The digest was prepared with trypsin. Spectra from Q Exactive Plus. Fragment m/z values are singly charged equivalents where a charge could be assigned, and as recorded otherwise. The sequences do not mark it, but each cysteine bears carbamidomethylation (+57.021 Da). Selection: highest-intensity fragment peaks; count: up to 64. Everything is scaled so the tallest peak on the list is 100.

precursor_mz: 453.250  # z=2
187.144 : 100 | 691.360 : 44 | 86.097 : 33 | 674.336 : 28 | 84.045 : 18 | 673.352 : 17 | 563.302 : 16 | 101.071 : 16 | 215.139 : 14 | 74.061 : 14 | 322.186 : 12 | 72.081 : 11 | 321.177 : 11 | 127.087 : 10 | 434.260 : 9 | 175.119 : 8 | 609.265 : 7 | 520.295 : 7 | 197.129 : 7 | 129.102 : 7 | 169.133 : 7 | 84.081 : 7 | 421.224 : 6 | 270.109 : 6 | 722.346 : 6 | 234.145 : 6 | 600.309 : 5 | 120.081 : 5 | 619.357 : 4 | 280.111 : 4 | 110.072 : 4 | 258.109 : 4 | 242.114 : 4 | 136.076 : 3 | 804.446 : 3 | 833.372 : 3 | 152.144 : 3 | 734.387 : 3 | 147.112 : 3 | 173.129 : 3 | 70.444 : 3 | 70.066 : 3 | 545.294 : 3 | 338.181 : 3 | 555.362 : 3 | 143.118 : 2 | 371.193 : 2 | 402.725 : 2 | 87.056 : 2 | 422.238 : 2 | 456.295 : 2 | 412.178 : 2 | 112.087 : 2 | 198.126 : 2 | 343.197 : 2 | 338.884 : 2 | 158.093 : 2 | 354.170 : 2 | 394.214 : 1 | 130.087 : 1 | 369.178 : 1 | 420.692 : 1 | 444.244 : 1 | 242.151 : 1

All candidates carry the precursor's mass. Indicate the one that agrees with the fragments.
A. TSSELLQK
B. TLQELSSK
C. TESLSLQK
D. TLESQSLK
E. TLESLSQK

B, peptide TLQELSSK. A count of matched b and y ions gives 3 for A, 10 for B, 3 for C, 5 for D and 5 for E.

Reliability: confident
Ions assigned:
- 74.061: a1
- 84.045: immonium E-H2O
- 84.081: immonium K-NH3
- 86.097: immonium L/I
- 101.071: immonium Q
- 129.102: y1-H2O
- 130.087: y1-NH3
- 147.112: y1
- 187.144: a2
- 197.129: b2-H2O
- 215.139: b2
- 234.145: y2
- 242.151: internal LQ
- 258.109: internal QE
- 321.177: y3
- 343.197: b3
- 371.193: internal LQE
- 394.214: y7-NH3²⁺
- 402.725: y7²⁺
- 434.260: y4
- 444.244: precursor-H2O²⁺
- 545.294: y5-H2O
- 563.302: y5
- 673.352: y6-H2O
- 674.336: y6-NH3
- 691.360: y6
- 804.446: y7